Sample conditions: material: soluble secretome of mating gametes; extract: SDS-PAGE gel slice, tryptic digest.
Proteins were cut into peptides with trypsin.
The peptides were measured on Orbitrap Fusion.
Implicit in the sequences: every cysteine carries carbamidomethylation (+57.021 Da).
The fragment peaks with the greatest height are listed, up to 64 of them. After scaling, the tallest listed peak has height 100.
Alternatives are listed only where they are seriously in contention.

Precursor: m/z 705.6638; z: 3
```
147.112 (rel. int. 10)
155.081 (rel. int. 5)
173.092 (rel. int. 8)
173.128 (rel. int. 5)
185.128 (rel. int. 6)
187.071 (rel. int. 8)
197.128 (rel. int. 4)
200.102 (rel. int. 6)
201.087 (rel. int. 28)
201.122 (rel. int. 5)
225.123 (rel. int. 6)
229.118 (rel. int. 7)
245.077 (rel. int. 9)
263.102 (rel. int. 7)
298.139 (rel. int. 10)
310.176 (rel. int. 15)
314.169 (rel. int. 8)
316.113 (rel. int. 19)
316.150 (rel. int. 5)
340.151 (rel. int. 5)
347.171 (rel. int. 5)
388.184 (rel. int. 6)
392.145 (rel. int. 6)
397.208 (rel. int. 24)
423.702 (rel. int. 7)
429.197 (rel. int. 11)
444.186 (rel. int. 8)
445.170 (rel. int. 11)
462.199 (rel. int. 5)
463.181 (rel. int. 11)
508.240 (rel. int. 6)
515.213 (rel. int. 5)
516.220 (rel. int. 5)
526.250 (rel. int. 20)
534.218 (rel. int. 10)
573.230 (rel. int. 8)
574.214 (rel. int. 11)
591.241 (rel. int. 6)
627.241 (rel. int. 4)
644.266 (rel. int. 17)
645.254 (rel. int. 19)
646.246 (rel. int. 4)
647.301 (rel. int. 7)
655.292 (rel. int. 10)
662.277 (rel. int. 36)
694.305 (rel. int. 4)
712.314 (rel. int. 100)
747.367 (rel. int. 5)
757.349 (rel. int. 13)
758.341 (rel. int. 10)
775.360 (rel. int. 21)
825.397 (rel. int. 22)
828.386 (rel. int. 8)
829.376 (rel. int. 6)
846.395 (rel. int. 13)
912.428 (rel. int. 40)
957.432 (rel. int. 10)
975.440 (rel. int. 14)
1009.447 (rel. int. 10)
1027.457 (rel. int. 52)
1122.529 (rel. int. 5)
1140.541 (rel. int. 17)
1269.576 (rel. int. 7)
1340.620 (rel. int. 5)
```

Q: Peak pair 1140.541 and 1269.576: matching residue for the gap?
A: A difference of 129.035 is observed; it matches glutamate (E), residue mass 129.043.

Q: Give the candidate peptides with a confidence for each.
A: QAFDEAIAELDSLGEESYK
Certainty: almost certain, 99%

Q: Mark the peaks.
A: 147.11 = y1, 173.09 = internal EA-28, 173.13 = internal SL-28, 185.13 = internal AI, 187.07 = internal GE, 200.10 = b2, 201.09 = internal EA, 201.12 = internal SL, 229.12 = internal LD, 245.08 = internal DE, 263.10 = internal FD, 298.14 = internal LDS-18, 310.18 = y2, 314.17 = internal EAI, 316.11 = internal DEA, 316.15 = internal LDS, 347.17 = b3, 392.15 = internal FDE, 397.21 = y3, 429.20 = internal DEAI, 444.19 = b4-18, 445.17 = b4-17, 462.20 = b4, 463.18 = internal AFDE, 508.24 = y4-18, 526.25 = y4, 573.23 = b5-18, 574.21 = b5-17, 591.24 = b5, 644.27 = b6-18, 645.25 = b6-17, 655.29 = y5, 662.28 = b6, 694.31 = y6-18, 712.31 = y6, 747.37 = a7, 757.35 = b7-18, 758.34 = b7-17, 775.36 = b7, 825.40 = y7, 828.39 = b8-18, 829.38 = b8-17, 846.40 = b8, 912.43 = y8, 957.43 = b9-18, 975.44 = b9, 1009.45 = y9-18, 1027.46 = y9, 1122.53 = y10-18, 1140.54 = y10, 1269.58 = y11, 1340.62 = y12

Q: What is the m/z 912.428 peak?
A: You are looking at y8 at m/z 912.428, which corresponds to the last 8 residues (SLGEESYK), charge 1+.

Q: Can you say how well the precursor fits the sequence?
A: The mass error is +0.2 ppm, as the calculated m/z is 705.6637.

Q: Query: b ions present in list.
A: b2, b3, b4, b5, b6, b7, b8 and b9.